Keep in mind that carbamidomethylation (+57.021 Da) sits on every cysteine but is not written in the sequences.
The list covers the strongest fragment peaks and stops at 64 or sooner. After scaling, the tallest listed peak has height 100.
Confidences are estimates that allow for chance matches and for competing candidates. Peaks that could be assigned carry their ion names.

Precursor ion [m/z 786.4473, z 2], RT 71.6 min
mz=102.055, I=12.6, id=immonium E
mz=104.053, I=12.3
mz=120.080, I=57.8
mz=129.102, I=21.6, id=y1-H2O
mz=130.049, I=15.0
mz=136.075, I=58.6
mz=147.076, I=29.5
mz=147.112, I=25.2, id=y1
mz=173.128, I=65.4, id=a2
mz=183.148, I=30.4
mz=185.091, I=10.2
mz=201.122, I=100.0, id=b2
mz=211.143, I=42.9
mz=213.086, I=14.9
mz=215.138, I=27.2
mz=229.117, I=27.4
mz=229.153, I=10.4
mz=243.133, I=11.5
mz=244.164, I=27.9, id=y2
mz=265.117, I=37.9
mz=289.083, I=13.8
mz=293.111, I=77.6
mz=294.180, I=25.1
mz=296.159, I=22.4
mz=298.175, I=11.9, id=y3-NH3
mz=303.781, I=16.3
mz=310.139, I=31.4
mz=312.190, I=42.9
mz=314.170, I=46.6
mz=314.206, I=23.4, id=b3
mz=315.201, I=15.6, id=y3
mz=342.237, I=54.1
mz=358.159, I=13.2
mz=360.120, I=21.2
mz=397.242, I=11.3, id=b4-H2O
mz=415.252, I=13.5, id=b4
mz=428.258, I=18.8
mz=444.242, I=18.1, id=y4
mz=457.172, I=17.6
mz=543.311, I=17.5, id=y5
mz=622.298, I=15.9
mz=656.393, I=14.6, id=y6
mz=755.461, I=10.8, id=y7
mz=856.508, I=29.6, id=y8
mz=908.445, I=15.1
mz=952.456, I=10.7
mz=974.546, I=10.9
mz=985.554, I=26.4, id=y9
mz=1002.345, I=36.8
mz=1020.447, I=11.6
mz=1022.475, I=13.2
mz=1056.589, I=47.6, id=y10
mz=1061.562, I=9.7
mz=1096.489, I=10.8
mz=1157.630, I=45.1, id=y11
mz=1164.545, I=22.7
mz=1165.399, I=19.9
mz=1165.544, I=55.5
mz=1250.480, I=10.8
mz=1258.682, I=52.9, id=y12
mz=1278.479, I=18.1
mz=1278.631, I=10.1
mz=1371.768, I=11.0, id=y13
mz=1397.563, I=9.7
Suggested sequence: SLLTTAETVIVEAPK, probability 99%
PTMs: none
Chemical formula: C70H122N16O24
Error: -1.1 ppm
Protein match: 60 kDa heat shock protein, mitochondrial-like (LOC116296731, A0A6P8HZE9)
Measured neutral mass: 1570.880 Da
Termini: one end was not made by the enzyme
Order taken from the database: S1-L2

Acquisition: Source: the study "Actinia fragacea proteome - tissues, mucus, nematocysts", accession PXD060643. Source organism: Actinia fragacea. Conditions of this sample: extract: SDT buffer protein extract, trypsin digest. Digestion enzyme: trypsin. Precursors were fragmented using HCD; instrument: Q Exactive HF.